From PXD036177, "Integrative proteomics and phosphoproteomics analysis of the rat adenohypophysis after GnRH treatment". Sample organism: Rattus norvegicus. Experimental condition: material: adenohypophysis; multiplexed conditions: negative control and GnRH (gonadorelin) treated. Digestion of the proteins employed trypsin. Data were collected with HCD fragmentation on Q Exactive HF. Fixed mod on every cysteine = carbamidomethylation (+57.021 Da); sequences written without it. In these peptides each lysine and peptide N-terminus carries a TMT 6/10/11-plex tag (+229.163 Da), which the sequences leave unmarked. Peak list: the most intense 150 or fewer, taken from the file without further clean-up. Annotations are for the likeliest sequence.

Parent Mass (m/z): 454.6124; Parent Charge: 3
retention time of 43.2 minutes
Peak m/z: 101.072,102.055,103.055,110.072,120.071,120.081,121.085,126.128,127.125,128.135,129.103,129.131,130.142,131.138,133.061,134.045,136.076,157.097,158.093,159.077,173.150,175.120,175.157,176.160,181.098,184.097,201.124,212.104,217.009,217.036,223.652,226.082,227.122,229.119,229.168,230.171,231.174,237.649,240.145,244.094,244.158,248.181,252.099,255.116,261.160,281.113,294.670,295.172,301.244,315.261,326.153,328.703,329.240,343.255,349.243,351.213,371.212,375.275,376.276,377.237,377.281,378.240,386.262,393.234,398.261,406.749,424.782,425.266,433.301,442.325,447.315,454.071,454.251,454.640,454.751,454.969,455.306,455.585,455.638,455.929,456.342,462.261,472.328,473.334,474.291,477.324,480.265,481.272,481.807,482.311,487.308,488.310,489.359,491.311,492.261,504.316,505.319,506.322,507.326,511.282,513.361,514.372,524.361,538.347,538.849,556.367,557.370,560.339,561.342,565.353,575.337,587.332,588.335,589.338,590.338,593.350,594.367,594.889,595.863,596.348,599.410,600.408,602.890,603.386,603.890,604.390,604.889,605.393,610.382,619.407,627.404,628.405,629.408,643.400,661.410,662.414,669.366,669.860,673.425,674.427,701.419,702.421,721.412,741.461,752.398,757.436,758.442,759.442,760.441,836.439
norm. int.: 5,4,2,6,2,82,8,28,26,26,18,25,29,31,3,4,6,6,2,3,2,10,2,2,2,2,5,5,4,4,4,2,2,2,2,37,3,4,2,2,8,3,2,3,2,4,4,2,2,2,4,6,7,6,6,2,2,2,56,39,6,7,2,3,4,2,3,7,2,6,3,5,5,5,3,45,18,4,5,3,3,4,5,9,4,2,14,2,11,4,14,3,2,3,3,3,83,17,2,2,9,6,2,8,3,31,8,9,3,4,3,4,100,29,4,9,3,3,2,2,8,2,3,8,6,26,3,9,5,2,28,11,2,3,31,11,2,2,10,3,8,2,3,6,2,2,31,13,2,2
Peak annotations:
102.055	imm E
120.081	imm F
121.085	imm F iso1
126.128	reporter
127.125	reporter
128.135	reporter
129.103	internal-GV-CO
129.131	reporter
130.142	reporter
131.138	reporter
157.097	internal-GV
201.124	internal-VE-CO
212.104	internal-PN
229.119	internal-VE
230.171	cleaved tag
231.174	cleaved tag iso1
244.158	y2-H2O++
349.243	a1
376.276	y1
377.237	b1
377.281	y1 iso1
378.240	b1 iso1
474.291	b2
487.308	y2-H2O
488.310	y2-H2O iso1
505.319	y2
506.322	y2 iso1
507.326	y2 iso2
560.339	a3
561.342	a3 iso1
588.335	b3
589.338	b3 iso1
590.338	b3 iso2
604.390	y3
605.393	y3 iso1
643.400	y4-H2O
661.410	y4
662.414	y4 iso1
673.425	a4
674.427	a4 iso1
701.419	b4
702.421	b4 iso1
758.442	b5
759.442	b5 iso1
760.441	b5 iso2
Likeliest peptide: FPNIGVEK - almost certain
PTMs: only the fixed ones
Explained intensity: 63%
Bonds covered: 7 of 7
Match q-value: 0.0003
Protein: Disintegrin and metalloproteinase domain-containing protein 10 (Adam10, Q10743)
Protein positions: 293-300
Taxon: Rattus norvegicus
Measured neutral mass: 1360.815 Da
Residues whose order the peaks leave open: none